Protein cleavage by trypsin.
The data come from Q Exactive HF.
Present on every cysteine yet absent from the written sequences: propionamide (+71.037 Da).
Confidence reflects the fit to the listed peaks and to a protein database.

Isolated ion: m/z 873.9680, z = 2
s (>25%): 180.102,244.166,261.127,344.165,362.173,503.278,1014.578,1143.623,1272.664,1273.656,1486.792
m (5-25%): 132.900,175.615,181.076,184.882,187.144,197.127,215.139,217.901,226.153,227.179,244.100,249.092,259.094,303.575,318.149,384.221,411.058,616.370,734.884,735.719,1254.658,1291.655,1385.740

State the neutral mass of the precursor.
It comes to 1745.921 Da, via (m/z − 1.00728) × 2.

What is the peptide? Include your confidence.
1) IM(+15.99)TLEEGDIILTGTPK | 90%

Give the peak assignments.
187.144 = internal-TL-CO; 197.127 = b2-CH4SO; 215.139 = internal-TL; 226.153 = y2-H2O; 244.166 = y2; 249.092 = internal-M(+15.99)T; 261.127 = b2; 344.165 = b3-H2O; 362.173 = b3; 384.221 = y4-H2O; 503.278 = y5; 616.370 = y6; 734.884 = y14-H2O^2; 1014.578 = y10; 1143.623 = y11; 1254.658 = y12-H2O; 1272.664 = y12; 1273.656 = y12+i; 1385.740 = y13; 1486.792 = y14

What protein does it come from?
Oxaloacetate tautomerase FAHD1, mitochondrial (FAHD1, Q2HJ98), residues 176 to 191.

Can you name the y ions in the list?
y2, y5, y6, y10, y11, y12, y13 and y14.